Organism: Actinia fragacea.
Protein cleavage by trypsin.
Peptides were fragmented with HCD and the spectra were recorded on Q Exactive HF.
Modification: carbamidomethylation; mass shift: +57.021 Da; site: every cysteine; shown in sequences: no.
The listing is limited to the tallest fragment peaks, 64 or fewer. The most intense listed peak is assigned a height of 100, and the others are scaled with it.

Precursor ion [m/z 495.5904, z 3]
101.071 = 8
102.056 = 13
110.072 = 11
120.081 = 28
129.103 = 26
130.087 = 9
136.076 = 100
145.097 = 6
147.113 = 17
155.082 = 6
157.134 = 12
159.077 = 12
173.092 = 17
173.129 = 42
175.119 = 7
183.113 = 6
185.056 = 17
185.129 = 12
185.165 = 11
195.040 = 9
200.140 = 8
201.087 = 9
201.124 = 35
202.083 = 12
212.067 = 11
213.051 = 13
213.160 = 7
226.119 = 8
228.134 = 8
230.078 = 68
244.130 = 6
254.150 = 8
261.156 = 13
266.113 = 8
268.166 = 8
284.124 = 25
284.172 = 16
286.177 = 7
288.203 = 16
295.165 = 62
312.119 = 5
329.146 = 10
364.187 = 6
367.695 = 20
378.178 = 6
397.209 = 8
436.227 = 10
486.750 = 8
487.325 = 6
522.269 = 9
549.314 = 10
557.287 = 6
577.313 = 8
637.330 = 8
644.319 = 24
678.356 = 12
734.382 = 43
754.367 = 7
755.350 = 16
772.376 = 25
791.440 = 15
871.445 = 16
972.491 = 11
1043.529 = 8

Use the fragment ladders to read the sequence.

Since the precursor at m/z 495.5904 has charge 3+, its neutral mass is 1483.749 Da.

With water plus a proton (19.018) as the starting point, the y ladder from the C-terminus reads:
y1 147.113: +128.095 = K
y2 284.172: +137.059 = H
y4 557.287: +273.115 = a gap that could be C(+57.02) + L/I, or S + W
y5 644.319: +87.032 = S
y6 772.376: +128.057 = Q
y7 871.445: +99.069 = V
y8 972.491: +101.046 = T
y9 1043.529: +71.038 = A
MH+ - last y ion: 441.23 = an unread stretch

The b ions, taken from the N-terminus, build up from a proton (1.007):
b2 230.078: +229.071 = a gap that could be D + N
b3 329.146: +99.068 = V

Given the precursor mass, the b ion at 329.146 and the y ion at 1043.529 break bonds that are 113.09 apart: L/I

So far the sequence reads [gap 229.071]VLATVQS[gap 273.115]HK, with masses in place of the unread parts. Read L as L or I.

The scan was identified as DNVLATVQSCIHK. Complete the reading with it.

DN accounts for the 229.071 gap (calc. 229.070).
C(+57.02)I accounts for the 273.115 gap (calc. 273.115).
Peptide mass: 1483.745 Da (calculated).

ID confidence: 0.99
Annotated peaks:
* 147.113 = y_1
* 284.172 = y_2
* 557.287 = y_4
* 644.319 = y_5
* 772.376 = y_6
* 871.445 = y_7
* 436.227 = y_7++
* 972.491 = y_8
* 486.750 = y_8++
* 1043.529 = y_9
* 522.269 = y_9++
* 230.078 = b_2
* 329.146 = b_3
* 129.103 = y_1-H2O
* 130.087 = y_1-NH3
* 754.367 = y_6-H2O
* 755.350 = y_6-NH3
* 378.178 = y_6-NH3++
* 212.067 = b_2-H2O
* 213.051 = b_2-NH3
* 312.119 = b_3-NH3
* 202.083 = a_2
* 268.166 = int. LAT-H2O
* 286.177 = int. LAT
* 101.071 = Q immonium
* 110.072 = H immonium